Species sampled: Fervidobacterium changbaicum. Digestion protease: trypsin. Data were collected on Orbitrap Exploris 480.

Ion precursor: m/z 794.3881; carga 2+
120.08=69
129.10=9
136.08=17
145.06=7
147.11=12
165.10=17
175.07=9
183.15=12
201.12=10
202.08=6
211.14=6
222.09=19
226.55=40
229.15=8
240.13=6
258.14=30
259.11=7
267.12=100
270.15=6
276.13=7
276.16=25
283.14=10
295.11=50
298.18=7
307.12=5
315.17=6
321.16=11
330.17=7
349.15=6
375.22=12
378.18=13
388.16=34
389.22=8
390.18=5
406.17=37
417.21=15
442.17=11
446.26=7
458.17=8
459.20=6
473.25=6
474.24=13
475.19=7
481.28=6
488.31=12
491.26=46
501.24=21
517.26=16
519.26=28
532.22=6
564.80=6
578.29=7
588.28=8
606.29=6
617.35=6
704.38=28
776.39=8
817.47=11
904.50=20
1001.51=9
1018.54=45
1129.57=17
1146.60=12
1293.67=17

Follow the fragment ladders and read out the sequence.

At charge 2+, a precursor m/z of 794.3881 gives a neutral mass of 1586.762 Da.

y series (read from the C-terminus; start 19.018, water plus a proton):
y1 147.11: +128.09 = K
y2 276.16: +129.05 = E
y3 375.22: +99.06 = V
y4 488.31: +113.09 = L/I
y5 617.35: +129.04 = E
y6 704.38: +87.03 = S
y7 817.47: +113.09 = L/I
y8 904.50: +87.03 = S
y9 1018.54: +114.04 = N
y10 1146.60: +128.06 = Q
y11 1293.67: +147.07 = F
Intact peptide (MH+) less the final y ion: 294.10 = a mass that would fit F + M(+15.99), or M + Y

b-ion ladder, read starting at the N-terminus, from a single proton (1.007):
b2 295.11: +294.10 = a mass that would fit F + M(+15.99), or M + Y
b3 442.17: +147.06 = F

These steps get as far as {294.10}FQNSLSELVEK, leaving the gaps open. Any L could be I.

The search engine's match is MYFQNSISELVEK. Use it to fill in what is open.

MY accounts for the 294.10 gap (calc. 294.104).
Calculated mass 1586.765 Da; observed 1586.762 Da.

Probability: 99%
Fragment matches:
- 147.11: y1
- 276.16: y2
- 375.22: y3
- 488.31: y4
- 617.35: y5
- 704.38: y6
- 817.47: y7
- 904.50: y8
- 1018.54: y9
- 1146.60: y10
- 1293.67: y11
- 295.11: b2
- 442.17: b3
- 129.10: y1-H2O
- 258.14: y2-H2O
- 1001.51: y9-NH3
- 1129.57: y10-NH3
- 564.80: y10-H2O++
- 267.12: a2
- 201.12: internal SI
- 202.08: internal NS
- 315.17: internal NSI
- 330.17: internal ISE
- 390.18: internal FQN
- 120.08: imm F
- 136.08: imm Y